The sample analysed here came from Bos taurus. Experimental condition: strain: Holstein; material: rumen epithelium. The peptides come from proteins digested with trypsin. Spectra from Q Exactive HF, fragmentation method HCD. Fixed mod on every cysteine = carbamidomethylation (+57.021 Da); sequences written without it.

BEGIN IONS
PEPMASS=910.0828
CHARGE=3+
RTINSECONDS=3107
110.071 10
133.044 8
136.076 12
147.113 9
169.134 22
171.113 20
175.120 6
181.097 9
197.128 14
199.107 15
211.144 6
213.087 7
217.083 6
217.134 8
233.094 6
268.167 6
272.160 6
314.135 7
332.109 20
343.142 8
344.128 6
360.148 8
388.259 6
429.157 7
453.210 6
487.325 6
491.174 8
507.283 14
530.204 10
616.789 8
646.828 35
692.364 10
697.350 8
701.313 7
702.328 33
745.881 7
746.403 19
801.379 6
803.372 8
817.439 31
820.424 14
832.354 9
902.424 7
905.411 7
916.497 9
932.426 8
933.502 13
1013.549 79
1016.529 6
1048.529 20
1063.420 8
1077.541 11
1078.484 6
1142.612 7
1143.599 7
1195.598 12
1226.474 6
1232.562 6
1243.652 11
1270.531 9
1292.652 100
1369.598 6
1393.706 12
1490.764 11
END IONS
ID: MTEEPLMCAYCVTEPVAGSDVAGIK (0.99)
Mods: only the fixed ones
Calculated mass: 2727.2264 Da
Mass error: +0.1 ppm
Share of listed intensity explained: 32%
Organism: Bos taurus
Residues the ladder does not order: M1-T2, P5-L6, C8-A9, C11-V12, G18-D20, A22-I24
Fragment annotation: 133.044 = Imm-C(cam), 136.076 = Imm-Y, 147.113 = y(1), 233.094 = b(2), 268.167 = internal PVA, 344.128 = b(3)-H2O, 388.259 = y(4), 487.325 = y(5), 491.174 = b(4), 507.283 = y(11)++, 701.313 = b(6), 746.403 = y(8), 817.439 = y(9), 832.354 = b(7), 916.497 = y(10), 1013.549 = y(11), 1063.420 = b(9), 1142.612 = y(12), 1226.474 = b(10), 1243.652 = y(13)